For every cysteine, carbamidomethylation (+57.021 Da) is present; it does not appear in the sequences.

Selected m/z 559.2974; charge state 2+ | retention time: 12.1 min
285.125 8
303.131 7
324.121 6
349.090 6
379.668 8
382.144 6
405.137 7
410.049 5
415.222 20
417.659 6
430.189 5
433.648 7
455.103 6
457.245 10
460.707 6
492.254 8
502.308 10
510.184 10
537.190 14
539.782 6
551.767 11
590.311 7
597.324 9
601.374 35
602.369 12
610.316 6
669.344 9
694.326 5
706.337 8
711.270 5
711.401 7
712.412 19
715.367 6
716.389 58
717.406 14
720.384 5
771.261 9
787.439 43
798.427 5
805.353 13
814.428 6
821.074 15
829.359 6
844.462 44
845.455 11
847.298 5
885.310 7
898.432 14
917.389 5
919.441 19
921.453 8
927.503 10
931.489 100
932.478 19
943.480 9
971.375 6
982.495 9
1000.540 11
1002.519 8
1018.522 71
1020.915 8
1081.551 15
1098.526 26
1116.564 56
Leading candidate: VSSGADVVVER
How sure: 99%
Alternative assignments: nothing close
Mass error: +2.5 ppm | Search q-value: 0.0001 | Observed mass: 1116.580 Da
What each peak is: 502.308 (y4) | 601.374 (y5) | 716.389 (y6) | 787.439 (y7) | 844.462 (y8) | 931.489 (y9) | 1018.522 (y10) | 715.367 (b8) | 814.428 (b9) | 943.480 (b10) | 457.245 (y9-18^2) | 303.131 (int. SSGA)

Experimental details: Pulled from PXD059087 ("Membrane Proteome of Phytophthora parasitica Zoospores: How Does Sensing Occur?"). Organism of origin: Phytophthora nicotianae. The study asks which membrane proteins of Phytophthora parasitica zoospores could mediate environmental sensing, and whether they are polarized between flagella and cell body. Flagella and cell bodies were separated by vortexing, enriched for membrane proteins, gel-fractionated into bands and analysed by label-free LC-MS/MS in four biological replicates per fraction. Sample conditions: material: zoospore flagella membrane fraction; time: zoospore stage; medium: V8 liquid medium, then 2% water agar for 7 days, zoospores released in water; extract: membrane-enriched (Mem-PER), SDS-PAGE gel band in-gel tryptic digest. Proteolytic enzyme: trypsin. MS used: timsTOF Pro.